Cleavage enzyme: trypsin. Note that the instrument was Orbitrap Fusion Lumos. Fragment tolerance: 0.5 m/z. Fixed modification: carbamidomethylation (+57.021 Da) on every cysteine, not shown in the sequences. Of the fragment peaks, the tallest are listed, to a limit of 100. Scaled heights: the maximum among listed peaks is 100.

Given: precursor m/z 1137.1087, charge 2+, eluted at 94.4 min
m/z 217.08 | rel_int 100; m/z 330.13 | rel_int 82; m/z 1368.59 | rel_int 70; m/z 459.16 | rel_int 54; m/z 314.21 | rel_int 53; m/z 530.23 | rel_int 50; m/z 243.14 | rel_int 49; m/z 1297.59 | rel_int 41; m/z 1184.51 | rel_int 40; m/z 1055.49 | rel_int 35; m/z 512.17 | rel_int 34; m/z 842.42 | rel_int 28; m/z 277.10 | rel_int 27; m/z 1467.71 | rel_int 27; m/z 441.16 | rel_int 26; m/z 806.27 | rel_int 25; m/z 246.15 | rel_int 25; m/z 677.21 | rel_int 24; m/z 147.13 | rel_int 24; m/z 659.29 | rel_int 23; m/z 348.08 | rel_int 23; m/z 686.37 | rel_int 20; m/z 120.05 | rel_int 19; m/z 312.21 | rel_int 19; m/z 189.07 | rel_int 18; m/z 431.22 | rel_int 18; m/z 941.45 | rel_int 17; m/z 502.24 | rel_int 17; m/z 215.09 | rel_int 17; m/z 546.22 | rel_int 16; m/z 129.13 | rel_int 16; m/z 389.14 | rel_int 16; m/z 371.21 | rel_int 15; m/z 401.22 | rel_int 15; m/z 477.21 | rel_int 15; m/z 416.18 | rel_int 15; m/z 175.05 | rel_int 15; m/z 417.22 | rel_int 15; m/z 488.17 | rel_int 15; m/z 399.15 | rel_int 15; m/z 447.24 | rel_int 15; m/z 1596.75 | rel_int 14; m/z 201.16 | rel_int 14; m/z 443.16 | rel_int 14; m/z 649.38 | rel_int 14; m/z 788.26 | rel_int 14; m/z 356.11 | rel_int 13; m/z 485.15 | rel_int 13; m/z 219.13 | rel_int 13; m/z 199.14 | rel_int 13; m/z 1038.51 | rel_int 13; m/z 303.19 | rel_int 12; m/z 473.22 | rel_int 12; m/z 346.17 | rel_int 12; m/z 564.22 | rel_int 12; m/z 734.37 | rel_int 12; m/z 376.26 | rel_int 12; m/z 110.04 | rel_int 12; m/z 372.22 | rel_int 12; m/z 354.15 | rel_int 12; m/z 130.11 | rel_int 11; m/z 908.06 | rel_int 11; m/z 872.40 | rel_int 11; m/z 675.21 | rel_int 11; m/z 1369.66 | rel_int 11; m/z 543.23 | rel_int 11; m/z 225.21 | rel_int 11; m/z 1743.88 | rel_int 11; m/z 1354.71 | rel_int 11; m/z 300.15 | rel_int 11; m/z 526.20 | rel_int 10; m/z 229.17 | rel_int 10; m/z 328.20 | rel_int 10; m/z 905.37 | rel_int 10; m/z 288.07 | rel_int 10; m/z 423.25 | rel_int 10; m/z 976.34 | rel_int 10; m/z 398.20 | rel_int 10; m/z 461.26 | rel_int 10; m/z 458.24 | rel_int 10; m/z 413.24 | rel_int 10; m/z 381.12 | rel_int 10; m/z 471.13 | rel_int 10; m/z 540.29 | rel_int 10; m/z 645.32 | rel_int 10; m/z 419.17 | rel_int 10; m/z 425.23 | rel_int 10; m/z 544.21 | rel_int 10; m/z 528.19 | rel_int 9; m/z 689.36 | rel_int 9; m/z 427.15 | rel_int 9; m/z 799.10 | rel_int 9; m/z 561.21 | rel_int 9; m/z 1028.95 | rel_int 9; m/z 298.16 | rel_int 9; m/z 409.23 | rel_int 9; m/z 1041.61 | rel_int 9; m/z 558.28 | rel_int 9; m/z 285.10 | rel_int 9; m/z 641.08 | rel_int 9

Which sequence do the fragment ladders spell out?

Precursor at m/z 1137.1087 and 2+, hence neutral mass 2272.203 Da.

y-ion series, C-terminus onward, starting at 19.018 (water plus a proton):
y1 147.13: +128.11 = K/Q
y2 246.15: +99.02 = V
y? 389.14: +142.99 = an unread stretch
y? 488.17: +99.03 = V
y? 686.37: +198.20 = a gap (could be P + T, or V + V, in either order)
y? 842.42: +156.05 = R
y? 941.45: +99.03 = V
y? 1055.49: +114.04 = N
y? 1184.51: +129.02 = E
y? 1297.59: +113.08 = L/I
y? 1368.59: +71.00 = A
y? 1467.71: +99.12 = V
y? 1596.75: +129.04 = E
y? 1743.88: +147.13 = F
From the last y ion to the whole peptide (MH+): 529.33 = an unread stretch

From the N-terminus, the b series, with one proton (1.007) as its origin:
b2 217.08: +216.07 = a gap (could be D + T, or E + S, in either order)
b3 330.13: +113.05 = L/I
b4 459.16: +129.03 = E
b5 530.23: +71.07 = A
b6 677.21: +146.98 = F
b7 806.27: +129.06 = E
b8 905.37: +99.10 = V
b9 976.34: +70.97 = A

These singly charged ions give only part of the sequence: [216.07 Da]LEAFEVALENVR[198.20 Da]V[142.99 Da]V(K/Q). Mass does not tell L from I, so L stands for either.

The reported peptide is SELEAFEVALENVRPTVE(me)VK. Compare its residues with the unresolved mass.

216.07 Da is SE, whose residues add up to 216.075.
198.20 Da is PT, whose residues add up to 198.100.
142.99 Da is E(me), whose residues add up to 143.058.
Total: 2272.195 Da calculated, 2272.203 Da from the precursor.

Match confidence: 0.90
Ion assignments: 147.13: y1 | 246.15: y2 | 389.14: y3 | 488.17: y4 | 686.37: y6 | 842.42: y7 | 941.45: y8 | 1055.49: y9 | 1184.51: y10 | 1297.59: y11 | 1368.59: y12 | 1467.71: y13 | 734.37: y13++ | 1596.75: y14 | 799.10: y14++ | 1743.88: y15 | 872.40: y15++ | 908.06: y16++ | 1028.95: y18++ | 217.08: b2 | 330.13: b3 | 459.16: b4 | 530.23: b5 | 677.21: b6 | 806.27: b7 | 905.37: b8 | 976.34: b9 | 1038.51: y9-NH3 | 441.16: b4-H2O | 512.17: b5-H2O | 659.29: b6-H2O | 788.26: b7-H2O | 189.07: a2 | 431.22: a4 | 502.24: a5 | 649.38: y11++ or a6 | 120.05: imm. F | 1369.66: y12 isotope